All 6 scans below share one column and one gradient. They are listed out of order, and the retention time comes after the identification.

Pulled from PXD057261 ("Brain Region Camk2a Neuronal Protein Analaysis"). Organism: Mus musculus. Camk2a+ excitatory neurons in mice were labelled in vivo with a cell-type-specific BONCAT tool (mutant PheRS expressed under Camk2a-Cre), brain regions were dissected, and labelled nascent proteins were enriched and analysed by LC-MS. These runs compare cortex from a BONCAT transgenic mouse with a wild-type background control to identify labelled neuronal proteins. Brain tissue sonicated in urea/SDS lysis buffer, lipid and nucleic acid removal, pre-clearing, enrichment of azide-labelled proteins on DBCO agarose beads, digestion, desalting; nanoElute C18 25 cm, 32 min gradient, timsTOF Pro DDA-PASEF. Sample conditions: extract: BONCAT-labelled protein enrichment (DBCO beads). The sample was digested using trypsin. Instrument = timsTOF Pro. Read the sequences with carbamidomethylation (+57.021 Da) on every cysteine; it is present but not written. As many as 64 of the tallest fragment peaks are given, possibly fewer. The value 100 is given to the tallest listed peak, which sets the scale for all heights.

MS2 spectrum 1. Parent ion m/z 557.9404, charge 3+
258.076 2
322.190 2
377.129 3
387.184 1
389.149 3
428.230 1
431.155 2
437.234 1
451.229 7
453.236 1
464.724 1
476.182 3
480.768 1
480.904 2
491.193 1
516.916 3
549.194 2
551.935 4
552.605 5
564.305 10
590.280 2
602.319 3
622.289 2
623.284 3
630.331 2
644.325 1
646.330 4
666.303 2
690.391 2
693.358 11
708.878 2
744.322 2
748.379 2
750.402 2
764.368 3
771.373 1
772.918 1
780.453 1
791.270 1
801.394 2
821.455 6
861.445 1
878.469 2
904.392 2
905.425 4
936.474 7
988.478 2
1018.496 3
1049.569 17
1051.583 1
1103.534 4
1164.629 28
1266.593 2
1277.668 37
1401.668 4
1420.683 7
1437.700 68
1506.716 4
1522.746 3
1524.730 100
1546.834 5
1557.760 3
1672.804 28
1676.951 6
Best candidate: FSCLDLDKELEFR (very strong, 99%)
Peaks accounted for:
y2: 322.190
y3: 451.229
y4: 564.305
y5: 693.358
y6: 821.455
y7: 936.474
y8: 1049.569
y10: 1277.668
y11: 1437.700
y12: 1524.730
y10-18^2+: 630.331
y11-17: 1420.683
y12-18: 1506.716
b3-18: 377.129
p-18^3+: 551.935
int CLD: 389.149
int SCLD: 476.182
RT (min): 23.2

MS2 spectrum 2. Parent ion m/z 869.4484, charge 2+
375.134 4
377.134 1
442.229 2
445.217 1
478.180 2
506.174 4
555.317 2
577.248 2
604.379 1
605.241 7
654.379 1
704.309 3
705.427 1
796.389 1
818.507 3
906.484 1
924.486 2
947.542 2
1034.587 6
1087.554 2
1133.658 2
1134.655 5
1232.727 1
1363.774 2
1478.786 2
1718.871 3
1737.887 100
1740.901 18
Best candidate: CVDMVVSELTSTIRK (very strong, 99%)
Peaks accounted for:
y5: 604.379
y6: 705.427
y7: 818.507
y8: 947.542
y9: 1034.587
y10: 1133.658
y11: 1232.727
y12: 1363.774
y13: 1478.786
b3: 375.134
b4: 506.174
b5: 605.241
b6: 704.309
b14^2+: 796.389
a4: 478.180
a5: 577.248
p: 1737.887
RT (min): 23.7

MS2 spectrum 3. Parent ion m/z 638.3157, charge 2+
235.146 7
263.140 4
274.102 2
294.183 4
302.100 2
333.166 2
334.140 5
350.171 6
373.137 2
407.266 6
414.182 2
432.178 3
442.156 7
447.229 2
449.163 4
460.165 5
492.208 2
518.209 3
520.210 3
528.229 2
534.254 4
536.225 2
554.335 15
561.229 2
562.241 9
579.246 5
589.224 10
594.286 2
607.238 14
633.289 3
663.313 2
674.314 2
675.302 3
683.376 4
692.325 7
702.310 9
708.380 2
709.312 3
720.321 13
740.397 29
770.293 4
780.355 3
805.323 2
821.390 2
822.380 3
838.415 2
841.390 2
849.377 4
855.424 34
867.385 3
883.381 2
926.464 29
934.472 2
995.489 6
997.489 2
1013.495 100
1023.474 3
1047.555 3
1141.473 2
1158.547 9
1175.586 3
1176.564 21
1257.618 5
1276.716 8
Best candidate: VYSADGEFLFK (very strong, 99%)
Peaks accounted for:
y2: 294.183
y3: 407.266
y4: 554.335
y5: 683.376
y6: 740.397
y7: 855.424
y8: 926.464
y9: 1013.495
y10: 1176.564
b2: 263.140
b3: 350.171
y9-18: 995.489
y10-18: 1158.547
a2: 235.146
int SAD: 274.102
int DGE: 302.100
int GEF: 334.140
int ADGE: 373.137
RT (min): 21.4

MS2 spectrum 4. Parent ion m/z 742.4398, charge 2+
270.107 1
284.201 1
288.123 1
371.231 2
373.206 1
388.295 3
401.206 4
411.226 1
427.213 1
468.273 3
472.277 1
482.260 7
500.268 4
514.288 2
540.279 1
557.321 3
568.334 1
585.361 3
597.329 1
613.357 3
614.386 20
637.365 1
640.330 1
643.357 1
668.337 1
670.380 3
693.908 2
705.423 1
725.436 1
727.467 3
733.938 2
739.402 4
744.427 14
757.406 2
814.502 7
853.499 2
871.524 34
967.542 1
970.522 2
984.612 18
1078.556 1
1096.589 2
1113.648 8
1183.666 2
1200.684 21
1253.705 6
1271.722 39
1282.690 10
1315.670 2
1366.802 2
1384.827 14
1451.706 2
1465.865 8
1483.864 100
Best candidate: VIASELGSLPELKK (very strong, 99%)
Peaks accounted for:
y3: 388.295
y5: 614.386
y6: 727.467
y7: 814.502
y8: 871.524
y9: 984.612
y10: 1113.648
y10^2+: 557.321
y11: 1200.684
y12: 1271.722
y13: 1384.827
b3: 284.201
b4: 371.231
b5: 500.268
b6: 613.357
b7: 670.380
b8: 757.406
b10: 967.542
b11: 1096.589
y8-18: 853.499
y11-17: 1183.666
y12-18: 1253.705
y13-18: 1366.802
b5-18: 482.260
b8-18: 739.402
a5: 472.277
a6: 585.361
p-17^2+: 733.938
p: 1483.864
int IASE: 401.206
RT (min): 19.1

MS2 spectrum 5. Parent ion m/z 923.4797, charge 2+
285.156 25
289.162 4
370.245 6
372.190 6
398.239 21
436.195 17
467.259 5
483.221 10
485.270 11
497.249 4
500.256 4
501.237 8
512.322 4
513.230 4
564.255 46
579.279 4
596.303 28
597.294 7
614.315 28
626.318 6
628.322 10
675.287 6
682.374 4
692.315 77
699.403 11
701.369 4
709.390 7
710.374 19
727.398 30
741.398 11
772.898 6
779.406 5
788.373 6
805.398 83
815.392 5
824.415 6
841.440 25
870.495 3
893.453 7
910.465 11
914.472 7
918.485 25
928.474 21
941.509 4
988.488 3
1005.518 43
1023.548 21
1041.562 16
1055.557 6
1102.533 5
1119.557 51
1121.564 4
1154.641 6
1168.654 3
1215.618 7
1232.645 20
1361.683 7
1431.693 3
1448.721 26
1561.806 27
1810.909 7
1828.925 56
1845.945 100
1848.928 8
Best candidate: ANVISELNSILQQM[+15.9949]NR (very strong, 99%)
Peaks accounted for:
y2: 289.162
y3: 436.195
y4: 564.255
y5: 692.315
y6: 805.398
y7: 918.485
y8: 1005.518
y9: 1119.557
y10: 1232.645
y11: 1361.683
y12: 1448.721
y13: 1561.806
b3: 285.156
b4: 398.239
b5: 485.270
b6: 614.315
b7: 727.398
b8: 841.440
b9: 928.474
b10: 1041.562
b11: 1154.641
y4-64: 500.256
y5-17: 675.287
y6-64: 741.398
y6-17: 788.373
y8-17: 988.488
y9-64: 1055.557
y9-17: 1102.533
y10-17: 1215.618
y12-17: 1431.693
y13-17^2+: 772.898
b5-18: 467.259
b6-18: 596.303
b6-17: 597.294
b7-18: 709.390
b7-17: 710.374
b8-17: 824.415
b9-18: 910.465
b10-18: 1023.548
a4: 370.245
a7: 699.403
p-18^2+: 914.472
p: 1845.945
RT (min): 29.4

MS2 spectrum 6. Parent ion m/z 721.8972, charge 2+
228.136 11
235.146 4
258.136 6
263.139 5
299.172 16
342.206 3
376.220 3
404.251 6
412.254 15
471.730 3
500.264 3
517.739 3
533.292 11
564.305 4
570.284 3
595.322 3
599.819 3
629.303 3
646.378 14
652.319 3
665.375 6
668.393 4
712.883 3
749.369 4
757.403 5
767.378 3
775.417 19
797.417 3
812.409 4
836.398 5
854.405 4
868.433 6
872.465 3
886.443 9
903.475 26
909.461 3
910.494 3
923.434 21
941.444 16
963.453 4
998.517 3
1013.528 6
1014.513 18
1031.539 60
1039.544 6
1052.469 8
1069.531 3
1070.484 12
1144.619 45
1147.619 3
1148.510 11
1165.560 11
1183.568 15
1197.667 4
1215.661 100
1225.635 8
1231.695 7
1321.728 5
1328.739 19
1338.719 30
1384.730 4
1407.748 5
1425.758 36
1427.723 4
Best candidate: NIAIQQELEKEK (very strong, 99%)
Peaks accounted for:
y3: 404.251
y4: 533.292
y5: 646.378
y6: 775.417
y7: 903.475
y8: 1031.539
y9: 1144.619
y10: 1215.661
y11: 1328.739
b2: 228.136
b3: 299.172
b4: 412.254
b7: 797.417
b8: 910.494
b9: 1039.544
y6-18: 757.403
y7-17: 886.443
y8-18: 1013.528
y8-17: 1014.513
y9-17^2+: 564.305
y10-18: 1197.667
y10-17^2+: 599.819
p-18^2+: 712.883
RT (min): 13.5